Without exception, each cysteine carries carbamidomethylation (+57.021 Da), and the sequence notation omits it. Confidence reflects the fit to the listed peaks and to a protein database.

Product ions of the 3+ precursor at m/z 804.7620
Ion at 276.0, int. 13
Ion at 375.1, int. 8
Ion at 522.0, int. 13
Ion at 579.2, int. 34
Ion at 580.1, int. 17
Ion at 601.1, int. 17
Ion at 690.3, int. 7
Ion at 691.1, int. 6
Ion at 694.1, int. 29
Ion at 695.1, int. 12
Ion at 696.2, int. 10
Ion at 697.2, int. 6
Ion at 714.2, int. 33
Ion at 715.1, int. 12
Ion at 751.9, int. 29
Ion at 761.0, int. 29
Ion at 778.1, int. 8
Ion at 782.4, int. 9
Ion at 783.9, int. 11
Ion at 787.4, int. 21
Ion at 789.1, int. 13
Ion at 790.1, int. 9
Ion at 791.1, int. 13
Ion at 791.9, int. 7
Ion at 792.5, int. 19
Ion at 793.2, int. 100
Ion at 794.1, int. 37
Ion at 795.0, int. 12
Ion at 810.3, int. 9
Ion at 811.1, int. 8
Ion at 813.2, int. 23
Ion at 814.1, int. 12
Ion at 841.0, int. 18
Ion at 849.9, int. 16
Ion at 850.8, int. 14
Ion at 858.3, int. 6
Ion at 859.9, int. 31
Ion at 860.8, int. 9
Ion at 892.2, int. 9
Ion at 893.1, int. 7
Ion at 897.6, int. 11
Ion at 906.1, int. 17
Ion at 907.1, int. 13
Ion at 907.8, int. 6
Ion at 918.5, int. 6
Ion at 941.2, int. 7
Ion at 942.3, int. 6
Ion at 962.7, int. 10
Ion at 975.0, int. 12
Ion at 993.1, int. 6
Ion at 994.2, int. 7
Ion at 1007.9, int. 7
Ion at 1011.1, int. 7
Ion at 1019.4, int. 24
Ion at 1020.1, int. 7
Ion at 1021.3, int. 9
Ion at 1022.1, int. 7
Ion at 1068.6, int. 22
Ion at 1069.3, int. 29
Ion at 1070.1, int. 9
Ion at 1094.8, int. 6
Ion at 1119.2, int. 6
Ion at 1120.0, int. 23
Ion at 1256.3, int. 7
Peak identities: {"y2": 276.0, "y4": 522.0, "y5": 579.2, "y6": 694.1, "y7": 793.2, "y8": 892.2, "y15++": 849.9, "b6": 601.1, "b7": 714.2, "b14++": 761.0, "b15++": 810.3, "b16++": 859.9, "b14-H2O++": 751.9, "y18++ or b19++": 1019.4, "y5 M+1": 580.1, "y6 M+1": 695.1, "b7 M+1": 715.1, "y7 M+1": 794.1}
Rank 1: ATSDLLLVQSDLYTVVDGFVTR [0.99]
Mods: none
Precursor mass error: +2.4 ppm
Explained intensity: 48%
Cleavages seen: 8 of 21
Observed mass: 2411.264 Da

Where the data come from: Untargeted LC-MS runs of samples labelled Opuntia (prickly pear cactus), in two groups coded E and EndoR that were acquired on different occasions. Digestion protease: trypsin. Fragmentation used: CID. Fragments were measured at unit resolution, so match them within 0.5 m/z.